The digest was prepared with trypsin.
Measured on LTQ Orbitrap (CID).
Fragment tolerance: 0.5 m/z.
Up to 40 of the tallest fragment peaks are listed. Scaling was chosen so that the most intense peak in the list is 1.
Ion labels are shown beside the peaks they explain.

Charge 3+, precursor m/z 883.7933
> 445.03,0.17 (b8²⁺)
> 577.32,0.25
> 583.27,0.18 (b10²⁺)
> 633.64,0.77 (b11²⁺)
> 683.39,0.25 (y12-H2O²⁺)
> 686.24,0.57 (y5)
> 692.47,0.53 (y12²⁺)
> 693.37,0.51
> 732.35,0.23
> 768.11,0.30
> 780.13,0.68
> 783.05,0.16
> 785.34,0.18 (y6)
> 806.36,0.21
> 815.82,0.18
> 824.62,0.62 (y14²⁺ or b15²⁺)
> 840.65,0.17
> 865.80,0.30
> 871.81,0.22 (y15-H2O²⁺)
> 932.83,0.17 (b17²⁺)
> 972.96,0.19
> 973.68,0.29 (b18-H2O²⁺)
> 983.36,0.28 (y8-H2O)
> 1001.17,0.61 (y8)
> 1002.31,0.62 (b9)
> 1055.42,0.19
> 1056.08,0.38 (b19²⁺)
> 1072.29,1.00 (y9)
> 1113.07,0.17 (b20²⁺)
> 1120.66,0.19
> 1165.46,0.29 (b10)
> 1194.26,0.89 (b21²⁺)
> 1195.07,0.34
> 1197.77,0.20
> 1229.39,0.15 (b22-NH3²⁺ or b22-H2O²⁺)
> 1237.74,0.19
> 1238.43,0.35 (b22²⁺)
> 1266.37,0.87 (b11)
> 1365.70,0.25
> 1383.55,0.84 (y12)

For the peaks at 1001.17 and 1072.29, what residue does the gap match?
Between the peaks lies a gap of 71.12, matching alanine (A), for which the residue mass is 71.04.

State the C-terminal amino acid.
Arginine, written R.

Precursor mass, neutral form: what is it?
The calculation (m/z − 1.00728) × 3 returns 2648.358 Da.

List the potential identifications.
#1 HVTELLPVIYTPTIADTVM(ox)NYSR 0.99

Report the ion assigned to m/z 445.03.
m/z 445.03 represents b8²⁺, namely the first 8 residues (HVTELLPV), charge 2+.

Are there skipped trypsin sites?
There are none.